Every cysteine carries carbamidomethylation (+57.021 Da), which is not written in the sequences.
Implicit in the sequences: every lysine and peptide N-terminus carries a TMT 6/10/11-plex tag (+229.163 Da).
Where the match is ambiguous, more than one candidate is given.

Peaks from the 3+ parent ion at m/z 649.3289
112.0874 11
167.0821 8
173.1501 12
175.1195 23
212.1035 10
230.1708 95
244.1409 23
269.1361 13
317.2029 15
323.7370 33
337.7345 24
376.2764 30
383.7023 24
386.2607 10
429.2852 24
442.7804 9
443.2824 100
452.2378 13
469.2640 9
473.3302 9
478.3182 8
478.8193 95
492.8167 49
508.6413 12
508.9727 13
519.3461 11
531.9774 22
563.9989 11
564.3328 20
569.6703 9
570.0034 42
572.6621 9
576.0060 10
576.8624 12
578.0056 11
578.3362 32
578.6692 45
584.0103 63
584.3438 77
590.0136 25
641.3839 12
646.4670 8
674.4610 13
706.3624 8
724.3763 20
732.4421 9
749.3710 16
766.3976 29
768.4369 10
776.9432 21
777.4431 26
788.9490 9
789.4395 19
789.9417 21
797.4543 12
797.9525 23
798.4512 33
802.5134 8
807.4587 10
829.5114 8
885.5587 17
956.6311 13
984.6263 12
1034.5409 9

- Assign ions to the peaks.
  175.1195 → y1
317.2029 → b1
674.4610 → b2
337.7345 → b2^2+
386.2607 → b3^2+
885.5587 → b4
443.2824 → b4^2+
984.6263 → b5
492.8167 → b5^2+
576.8624 → b7^2+
641.3839 → b8^2+
244.1409 → y2-H3PO4
766.3976 → y11-H3PO4^2+
646.4670 → a2
956.6311 → a5
112.0874 → imm R-NH3
230.1708 → cleaved tag

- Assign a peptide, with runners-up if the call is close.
  SKPNVPAES[+79.9663]RS[+79.9663]R
Probability: 0.99